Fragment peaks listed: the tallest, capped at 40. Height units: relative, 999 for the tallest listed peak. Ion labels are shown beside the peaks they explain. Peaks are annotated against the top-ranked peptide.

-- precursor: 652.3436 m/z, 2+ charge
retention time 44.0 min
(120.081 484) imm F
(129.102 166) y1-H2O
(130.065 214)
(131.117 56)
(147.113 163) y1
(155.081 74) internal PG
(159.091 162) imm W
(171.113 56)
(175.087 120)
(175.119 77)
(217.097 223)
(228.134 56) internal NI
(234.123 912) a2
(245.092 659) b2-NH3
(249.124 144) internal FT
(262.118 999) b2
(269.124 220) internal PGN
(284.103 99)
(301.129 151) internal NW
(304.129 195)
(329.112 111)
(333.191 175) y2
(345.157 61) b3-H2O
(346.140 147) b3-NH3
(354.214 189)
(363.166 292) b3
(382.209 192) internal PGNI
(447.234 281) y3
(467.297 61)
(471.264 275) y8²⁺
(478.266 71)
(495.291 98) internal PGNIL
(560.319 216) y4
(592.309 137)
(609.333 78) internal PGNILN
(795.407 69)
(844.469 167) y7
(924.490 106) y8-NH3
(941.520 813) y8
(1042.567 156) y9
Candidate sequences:
  NFTPGNILNWK 0.99
Elemental formula: C61H90N16O16
Explained intensity: 81%
Backbone bonds with an ion: 7 of 10
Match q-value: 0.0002
Organism: Salmo salar
Observed mass: 1302.673 Da

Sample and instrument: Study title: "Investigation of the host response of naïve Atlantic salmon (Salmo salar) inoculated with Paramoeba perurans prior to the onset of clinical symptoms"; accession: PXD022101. The sample originates from Salmo salar. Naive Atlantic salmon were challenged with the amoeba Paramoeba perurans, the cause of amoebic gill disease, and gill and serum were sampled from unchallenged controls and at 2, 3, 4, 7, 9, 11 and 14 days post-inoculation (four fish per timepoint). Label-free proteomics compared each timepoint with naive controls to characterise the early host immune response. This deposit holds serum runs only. The sample: material: blood serum. The peptides result from digestion with trypsin. Spectra from Q Exactive, fragmentation method HCD.